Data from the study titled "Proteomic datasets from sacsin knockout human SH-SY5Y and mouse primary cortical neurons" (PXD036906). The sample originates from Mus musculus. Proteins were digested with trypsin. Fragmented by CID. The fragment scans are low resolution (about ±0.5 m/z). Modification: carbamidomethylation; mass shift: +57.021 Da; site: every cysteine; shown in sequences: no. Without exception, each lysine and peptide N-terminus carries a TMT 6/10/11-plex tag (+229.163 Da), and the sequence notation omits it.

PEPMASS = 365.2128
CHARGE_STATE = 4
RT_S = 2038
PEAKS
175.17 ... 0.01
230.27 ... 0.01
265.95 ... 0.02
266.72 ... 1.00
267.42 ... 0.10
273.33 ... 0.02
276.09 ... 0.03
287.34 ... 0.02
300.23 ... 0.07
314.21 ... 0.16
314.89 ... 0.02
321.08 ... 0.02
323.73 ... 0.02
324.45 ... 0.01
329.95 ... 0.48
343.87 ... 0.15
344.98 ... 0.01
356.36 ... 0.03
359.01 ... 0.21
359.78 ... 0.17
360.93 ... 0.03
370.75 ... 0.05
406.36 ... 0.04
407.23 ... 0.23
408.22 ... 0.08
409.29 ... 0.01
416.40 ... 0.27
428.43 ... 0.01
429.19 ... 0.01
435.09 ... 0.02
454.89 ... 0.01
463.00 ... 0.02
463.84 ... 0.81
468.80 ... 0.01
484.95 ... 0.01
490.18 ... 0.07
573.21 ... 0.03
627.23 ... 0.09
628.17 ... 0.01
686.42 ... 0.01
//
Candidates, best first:
1) MEHIADKR | 0.99
Elemental formula: C57[13C]8H110N16[15N]2O17S | Theoretical neutral mass: 1456.8226 Da | Precursor error: -0.4 ppm | Matched intensity: 62% | Cleavages seen: 5 of 7 | From protein: ATP-sensitive inward rectifier potassium channel 10 (Kcnj10, Q9JM63) | Species: Mus musculus | Order not shown by the fragments: M1-E2, K7-R8
Peak assignments:
266.72,y2++
463.84,b6++
416.40,y5++
407.23,y5-H2O++
314.21,b3++
627.23,b3
490.18,b2
370.75,b4++
406.36,b5++
628.17,b3 iso1